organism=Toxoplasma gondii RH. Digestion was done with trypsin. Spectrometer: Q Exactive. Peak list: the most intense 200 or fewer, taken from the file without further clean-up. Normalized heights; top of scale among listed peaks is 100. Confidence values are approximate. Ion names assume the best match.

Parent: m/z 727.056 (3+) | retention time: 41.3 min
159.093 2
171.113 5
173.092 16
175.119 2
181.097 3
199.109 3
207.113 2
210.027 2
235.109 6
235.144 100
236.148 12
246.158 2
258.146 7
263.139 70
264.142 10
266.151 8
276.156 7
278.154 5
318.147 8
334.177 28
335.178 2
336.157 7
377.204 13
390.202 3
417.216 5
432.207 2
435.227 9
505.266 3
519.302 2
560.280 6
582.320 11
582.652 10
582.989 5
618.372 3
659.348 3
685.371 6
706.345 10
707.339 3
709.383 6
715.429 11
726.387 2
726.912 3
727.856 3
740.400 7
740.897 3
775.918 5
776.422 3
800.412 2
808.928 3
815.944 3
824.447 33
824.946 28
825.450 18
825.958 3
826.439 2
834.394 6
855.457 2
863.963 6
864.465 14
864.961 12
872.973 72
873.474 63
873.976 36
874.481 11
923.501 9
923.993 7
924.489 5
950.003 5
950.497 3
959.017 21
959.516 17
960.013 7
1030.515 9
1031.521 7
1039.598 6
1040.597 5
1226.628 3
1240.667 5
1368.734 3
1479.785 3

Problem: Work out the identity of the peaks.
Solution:
276.156 y2
377.204 y3
505.266 y4
706.345 y6
834.394 y7
1030.515 y9
1226.628 y11
1479.785 y13
740.400 y13^2
775.918 y14^2
824.447 y15^2
872.973 y16^2
923.501 y17^2
959.017 y18^2
263.139 b2
334.177 b3
435.227 b4
258.146 y2-H2O
815.944 y15-NH3^2
863.963 y16-H2O^2
864.465 y16-NH3^2
950.003 y18-H2O^2
417.216 b4-H2O
235.144 a2
171.113 int. TP-CO
173.092 int. AT
181.097 int. TP-H2O
199.109 int. TP
207.113 int. YA-CO
235.109 int. YA
266.151 int. PPA
318.147 int. YAT-H2O
336.157 int. YAT
519.302 int. PPAPR
618.372 int. PAPRPV
236.148 a2 M+1
264.142 b2 M+1
335.178 b3 M+1
740.897 y13^2 M+1
776.422 y14^2 M+1
824.946 y15^2 M+1
825.450 y15^2 M+2
825.958 y15^2 M+3
864.961 y16-NH3^2 M+1
873.474 y16^2 M+1
873.976 y16^2 M+2
874.481 y16^2 M+3
950.497 y18-H2O^2 M+1
959.516 y18^2 M+1
960.013 y18^2 M+2
1031.521 y9 M+1

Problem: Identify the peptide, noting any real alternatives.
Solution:
* VYATPPAPRPVPVQSNQTEK (0.99)

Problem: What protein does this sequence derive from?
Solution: Rhoptry neck protein RON2 (TGRH88_057260, A0A7J6JTJ9), residues 291 to 310.

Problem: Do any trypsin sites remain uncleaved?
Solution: No, none.